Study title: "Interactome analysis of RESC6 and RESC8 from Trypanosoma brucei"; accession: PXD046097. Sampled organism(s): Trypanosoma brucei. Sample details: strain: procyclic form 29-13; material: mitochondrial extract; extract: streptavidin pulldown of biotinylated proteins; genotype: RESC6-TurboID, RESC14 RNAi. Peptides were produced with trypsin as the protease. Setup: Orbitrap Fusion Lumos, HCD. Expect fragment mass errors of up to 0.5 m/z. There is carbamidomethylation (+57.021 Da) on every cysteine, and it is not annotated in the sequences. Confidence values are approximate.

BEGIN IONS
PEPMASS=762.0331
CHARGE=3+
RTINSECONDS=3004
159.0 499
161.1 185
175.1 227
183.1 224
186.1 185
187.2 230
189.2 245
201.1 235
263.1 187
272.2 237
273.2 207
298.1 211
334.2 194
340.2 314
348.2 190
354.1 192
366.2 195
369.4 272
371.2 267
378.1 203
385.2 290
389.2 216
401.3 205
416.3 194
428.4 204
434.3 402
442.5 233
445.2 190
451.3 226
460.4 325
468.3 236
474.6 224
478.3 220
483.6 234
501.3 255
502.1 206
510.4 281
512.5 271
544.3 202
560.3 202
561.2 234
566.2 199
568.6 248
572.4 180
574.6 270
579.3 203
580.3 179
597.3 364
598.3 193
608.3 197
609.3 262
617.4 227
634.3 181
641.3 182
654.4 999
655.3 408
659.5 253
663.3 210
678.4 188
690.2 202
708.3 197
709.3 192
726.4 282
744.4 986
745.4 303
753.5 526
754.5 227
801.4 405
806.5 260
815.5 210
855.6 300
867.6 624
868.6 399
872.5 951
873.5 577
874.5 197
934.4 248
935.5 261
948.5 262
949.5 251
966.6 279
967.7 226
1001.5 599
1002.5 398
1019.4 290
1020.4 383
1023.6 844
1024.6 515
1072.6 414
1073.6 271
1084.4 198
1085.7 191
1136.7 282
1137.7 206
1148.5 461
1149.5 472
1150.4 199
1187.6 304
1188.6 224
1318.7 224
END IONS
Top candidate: SEHNWM(ox)FAEIGVNVGHEALK, very strong, 98%
Elemental formula: C101H150N28O31S | Bonds covered: 12 of 19 | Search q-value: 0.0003 | From protein: Uncharacterized protein (Tb09.211.2430, Q38DR3) | Protein positions: 438-457 | Taxon: Trypanosoma brucei | Residues the ladder does not order: S1-H3, W5-M6, V14-G15, E17-K20
Ion assignments: 460.4 -> y4 | 597.3 -> y5 | 753.5 -> y7 | 867.6 -> y8 | 434.3 -> y8++ | 966.6 -> y9 | 1023.6 -> y10 | 512.5 -> y10++ | 1136.7 -> y11 | 354.1 -> b3 | 468.3 -> b4 | 801.4 -> b6 | 401.3 -> b6++ | 948.5 -> b7 | 1019.4 -> b8 | 510.4 -> b8++ | 1148.5 -> b9 | 1318.7 -> b11 | 189.2 -> a2 | 654.4 -> b5 or y6 | 159.0 -> imm W | 754.5 -> y7 iso1 | 868.6 -> y8 iso1 | 1024.6 -> y10 iso1 | 1137.7 -> y11 iso1